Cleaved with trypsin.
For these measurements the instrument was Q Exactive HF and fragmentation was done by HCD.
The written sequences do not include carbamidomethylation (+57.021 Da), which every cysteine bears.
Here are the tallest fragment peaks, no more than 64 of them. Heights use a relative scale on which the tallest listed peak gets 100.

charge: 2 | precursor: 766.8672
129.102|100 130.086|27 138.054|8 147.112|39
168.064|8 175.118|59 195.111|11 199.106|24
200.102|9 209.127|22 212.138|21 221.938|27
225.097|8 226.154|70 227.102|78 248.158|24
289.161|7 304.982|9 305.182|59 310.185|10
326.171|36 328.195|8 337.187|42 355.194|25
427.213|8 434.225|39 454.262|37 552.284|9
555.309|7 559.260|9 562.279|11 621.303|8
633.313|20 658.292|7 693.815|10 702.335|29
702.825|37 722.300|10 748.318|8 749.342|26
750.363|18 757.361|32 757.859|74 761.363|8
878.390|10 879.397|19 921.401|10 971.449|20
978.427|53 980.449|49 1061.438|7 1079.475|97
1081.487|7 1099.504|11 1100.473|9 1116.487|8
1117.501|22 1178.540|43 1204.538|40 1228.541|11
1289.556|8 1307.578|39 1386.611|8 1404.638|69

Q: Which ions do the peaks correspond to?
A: 129.102 y_1-H2O; 130.086 y_1-NH3; 147.112 y_1; 199.106 internal PE-CO; 200.102 internal QA; 209.127 b_2-NH3; 226.154 b_2; 227.102 internal PE; 248.158 y_2; 305.182 y_3; 326.171 internal PEV; 337.187 b_3-H2O; 355.194 b_3; 427.213 internal PEVT; 434.225 y_4; 454.262 b_4; 555.309 b_5; 562.279 y_5; 633.313 y_6; 693.815 b_13++; 702.825 y_13++; 757.859 p-H2O++; 761.363 y_7; 921.401 y_8; 971.449 b_9; 978.427 y_9; 1079.475 y_10; 1081.487 b_10-H2O; 1099.504 b_10; 1178.540 y_11; 1228.541 b_11; 1289.556 y_12-H2O; 1307.578 y_12; 1386.611 b_13; 1404.638 y_13

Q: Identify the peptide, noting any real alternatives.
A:
* KPEVTGCQAQEGTK (very strong, 99%)

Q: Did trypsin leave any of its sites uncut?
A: The peptide contains none.

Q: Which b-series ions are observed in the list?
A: b2, b3, b4, b5, b9, b10, b11 and b13.

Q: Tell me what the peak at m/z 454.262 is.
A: The ion b_4 gives the peak at m/z 454.262; it corresponds to the first 4 residues (KPEV), charge 1+.

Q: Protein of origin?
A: Processing of 1, ribonuclease P/MRP family, (S. cerevisiae) (Pop1, Q8K205), residues 796 to 809.